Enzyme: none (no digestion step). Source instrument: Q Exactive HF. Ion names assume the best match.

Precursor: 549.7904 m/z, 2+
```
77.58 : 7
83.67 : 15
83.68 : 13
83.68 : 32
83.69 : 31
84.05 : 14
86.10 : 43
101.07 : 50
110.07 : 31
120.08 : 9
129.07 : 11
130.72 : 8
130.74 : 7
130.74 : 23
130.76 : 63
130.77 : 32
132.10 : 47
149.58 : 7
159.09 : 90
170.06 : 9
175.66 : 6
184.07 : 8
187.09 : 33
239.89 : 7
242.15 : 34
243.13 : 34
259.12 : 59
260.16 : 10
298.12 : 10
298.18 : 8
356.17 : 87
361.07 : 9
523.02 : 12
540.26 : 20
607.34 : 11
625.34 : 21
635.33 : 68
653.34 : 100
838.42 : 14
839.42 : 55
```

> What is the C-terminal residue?
Leucine or isoleucine (L/I).

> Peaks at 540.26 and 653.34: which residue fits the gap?
The spacing comes out at 113.08. That corresponds to leucine or isoleucine (L/I), residue mass 113.08.

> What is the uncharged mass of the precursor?
Taking the proton mass 1.00728 off the m/z and then multiplying by 2 gives 1097.566 Da.

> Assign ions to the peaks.
84.05 [imm Q-NH3] | 86.10 [imm L/I] | 101.07 [imm Q] | 110.07 [imm H] | 120.08 [imm F] | 132.10 [y1] | 159.09 [imm W] | 242.15 [y2-H2O] | 243.13 [y2-NH3] | 260.16 [y2] | 298.18 [internal PSL] | 356.17 [b3] | 540.26 [b5] | 625.34 [a6] | 635.33 [b6-H2O] | 653.34 [b6] | 839.42 [b7]

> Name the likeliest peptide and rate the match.
FAHPSLWQL [very strong]